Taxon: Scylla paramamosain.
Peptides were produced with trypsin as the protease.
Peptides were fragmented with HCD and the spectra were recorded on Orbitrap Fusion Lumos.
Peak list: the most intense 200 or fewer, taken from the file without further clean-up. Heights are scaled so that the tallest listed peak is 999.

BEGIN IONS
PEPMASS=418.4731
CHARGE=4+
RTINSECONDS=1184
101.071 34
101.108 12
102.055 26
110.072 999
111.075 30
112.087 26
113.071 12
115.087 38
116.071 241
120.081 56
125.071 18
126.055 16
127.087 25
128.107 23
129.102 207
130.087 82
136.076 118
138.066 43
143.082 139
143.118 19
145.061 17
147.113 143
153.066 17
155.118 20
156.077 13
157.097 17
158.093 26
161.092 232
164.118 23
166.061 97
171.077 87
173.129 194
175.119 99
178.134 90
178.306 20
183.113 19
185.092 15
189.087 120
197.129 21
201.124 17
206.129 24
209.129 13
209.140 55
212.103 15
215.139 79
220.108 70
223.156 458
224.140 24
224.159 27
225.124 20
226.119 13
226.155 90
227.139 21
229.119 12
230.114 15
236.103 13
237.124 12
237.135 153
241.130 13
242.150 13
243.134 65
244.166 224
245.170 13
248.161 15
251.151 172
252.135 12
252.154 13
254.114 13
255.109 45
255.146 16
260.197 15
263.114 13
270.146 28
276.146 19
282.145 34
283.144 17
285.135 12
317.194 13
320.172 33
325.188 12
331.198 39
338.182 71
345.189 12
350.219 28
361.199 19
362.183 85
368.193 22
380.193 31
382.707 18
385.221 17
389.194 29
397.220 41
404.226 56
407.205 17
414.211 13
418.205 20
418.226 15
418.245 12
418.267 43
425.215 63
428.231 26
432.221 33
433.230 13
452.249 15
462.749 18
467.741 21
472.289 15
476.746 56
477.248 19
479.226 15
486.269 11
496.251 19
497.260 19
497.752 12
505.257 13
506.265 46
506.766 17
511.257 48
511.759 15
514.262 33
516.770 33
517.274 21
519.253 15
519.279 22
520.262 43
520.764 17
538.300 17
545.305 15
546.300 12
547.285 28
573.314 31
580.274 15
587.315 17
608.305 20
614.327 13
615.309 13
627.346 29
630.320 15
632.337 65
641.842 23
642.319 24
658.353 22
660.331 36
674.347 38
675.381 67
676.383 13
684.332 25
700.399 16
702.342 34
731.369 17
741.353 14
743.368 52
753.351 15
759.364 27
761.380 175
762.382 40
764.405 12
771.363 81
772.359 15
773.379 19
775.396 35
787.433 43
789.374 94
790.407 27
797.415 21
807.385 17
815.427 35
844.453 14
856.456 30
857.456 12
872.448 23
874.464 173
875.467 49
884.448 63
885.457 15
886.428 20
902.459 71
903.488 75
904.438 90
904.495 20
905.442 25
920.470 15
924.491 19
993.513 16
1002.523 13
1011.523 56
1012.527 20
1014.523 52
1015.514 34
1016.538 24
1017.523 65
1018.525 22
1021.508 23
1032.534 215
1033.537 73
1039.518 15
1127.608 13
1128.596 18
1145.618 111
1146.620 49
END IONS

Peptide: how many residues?
15 residues.

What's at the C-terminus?
Residue: lysine (K).

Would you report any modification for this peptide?
No reportable modification.

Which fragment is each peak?
147.113 [y1 +K], 244.166 [y2 +P], 331.198 [y3 +S], 519.279 [y5 +TS], 675.381 [y6 +R], 790.407 [y7 +D], 903.488 [y8 +L], 452.249 [y8(2+)], 1032.534 [y9 +E], 516.770 [y9(2+)], 1145.618 [y10 +I], 573.314 [y10(2+)], 641.842 [y11(2+) +H], 428.231 [y11(3+)], 189.087 [b2 +TS], 129.102 [y1-H2O], 130.087 [y1-NH3], 226.155 [y2-H2O], 227.139 [y2-NH3], 157.097 [y3-H2O(2+)], 658.353 [y6-NH3], 773.379 [y7-NH3], 1014.523 [y9-H2O], 1015.514 [y9-NH3], 1127.608 [y10-H2O], 1128.596 [y10-NH3], 171.077 [b2-H2O], 161.092 [a2], 320.172 [internal TVH-H2O], 338.182 [internal TVH], 345.189 [internal RTS], 350.219 [internal VHI], 362.183 [internal HIE-H2O], 380.193 [internal HIE], 385.221 [internal LDR], 425.215 [internal STVH], 432.221 [internal RTSS], 486.269 [internal LDRT], 514.262 [internal ELDR], 101.108 [imm K], 102.055 [imm E], 110.072 [imm H], 112.087 [imm R-NH3], 111.075 [imm H iso1], 245.170 [y2 iso1], 517.274 [y9(2+) iso1], 676.383 [y6 iso1], 904.495 [y8 iso1], 1033.537 [y9 iso1], 1146.620 [y10 iso1]

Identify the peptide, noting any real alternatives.
TSTVHIELDRTSSPK (0.99)

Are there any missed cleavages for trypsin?
1, namely after R10.

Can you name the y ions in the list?
y1, y2, y3, y5, y6, y7, y8, y9, y10 and y11.

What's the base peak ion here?
At m/z 110.072 the ion is imm H, which denotes the immonium ion of histidine.